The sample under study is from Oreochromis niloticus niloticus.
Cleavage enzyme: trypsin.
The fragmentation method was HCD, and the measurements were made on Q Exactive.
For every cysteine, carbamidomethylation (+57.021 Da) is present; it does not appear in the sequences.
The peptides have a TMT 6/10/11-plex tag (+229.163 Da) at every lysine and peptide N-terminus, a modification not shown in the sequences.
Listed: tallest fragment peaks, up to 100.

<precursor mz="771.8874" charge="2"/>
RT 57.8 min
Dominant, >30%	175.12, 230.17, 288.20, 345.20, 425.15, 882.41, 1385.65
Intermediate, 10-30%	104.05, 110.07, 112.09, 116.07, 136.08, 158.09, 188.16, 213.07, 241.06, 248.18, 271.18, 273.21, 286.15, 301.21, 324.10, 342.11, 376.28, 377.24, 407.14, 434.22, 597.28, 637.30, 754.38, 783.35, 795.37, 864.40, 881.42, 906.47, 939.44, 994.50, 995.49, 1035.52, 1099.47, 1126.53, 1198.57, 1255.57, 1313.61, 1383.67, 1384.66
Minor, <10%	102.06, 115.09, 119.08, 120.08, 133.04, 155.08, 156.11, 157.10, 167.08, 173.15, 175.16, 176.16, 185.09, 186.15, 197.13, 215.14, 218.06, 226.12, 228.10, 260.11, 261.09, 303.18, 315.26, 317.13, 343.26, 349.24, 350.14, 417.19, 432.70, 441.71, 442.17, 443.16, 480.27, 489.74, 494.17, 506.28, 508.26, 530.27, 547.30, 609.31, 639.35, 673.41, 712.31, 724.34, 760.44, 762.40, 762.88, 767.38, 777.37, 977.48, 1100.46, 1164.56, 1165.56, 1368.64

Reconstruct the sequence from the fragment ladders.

The precursor ion at m/z 771.8874 carries charge 2+, so its neutral mass is 1541.760 Da.

From a start of water plus a proton (19.018), the y ions read from the C-terminal end:
y1 175.12: +156.10 = R
y2 288.20: +113.08 = L/I
y 906.47: +618.27 = a gap of unknown composition
y 1035.52: +129.05 = E
y 1198.57: +163.05 = Y
Last y ion to MH+: 344.20 = D with the terminal +229.16

Here is the b series, read from the N-terminus and starting from a proton (1.007):
b1 345.20: +344.19 = D with the terminal +229.16
b2 508.26: +163.06 = Y
b3 637.30: +129.04 = E
b4 724.34: +87.04 = S
b5 795.37: +71.03 = A
b6 882.41: +87.04 = S
b7 995.49: +113.08 = L/I
b8 1126.53: +131.04 = M
b9 1255.57: +129.04 = E
b10 1368.64: +113.07 = L/I
Gap from the last b ion to MH+ - H2O: 156.12 = R

The matching sequence is DYESASLMEIR, which has a calculated mass of 1541.760 Da. Telling L from I takes more than these masses.

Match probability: 0.99
Peak labels: {"102.06": "immonium E", "104.05": "immonium M", "112.09": "immonium R-NH3", "136.08": "immonium Y", "158.09": "y1-NH3", "175.12": "y1", "230.17": "whole tag", "271.18": "y2-NH3", "288.20": "y2", "345.20": "b1", "480.27": "a2", "508.26": "b2", "530.27": "y4-H2O", "609.31": "a3", "637.30": "b3", "724.34": "b4", "762.88": "prec-H2O^2", "767.38": "a5", "777.37": "b5-H2O", "795.37": "b5", "864.40": "b6-H2O", "882.41": "b6", "906.47": "y8", "977.48": "b7-H2O", "995.49": "b7", "1035.52": "y9", "1126.53": "b8", "1198.57": "y10", "1255.57": "b9", "1368.64": "b10"}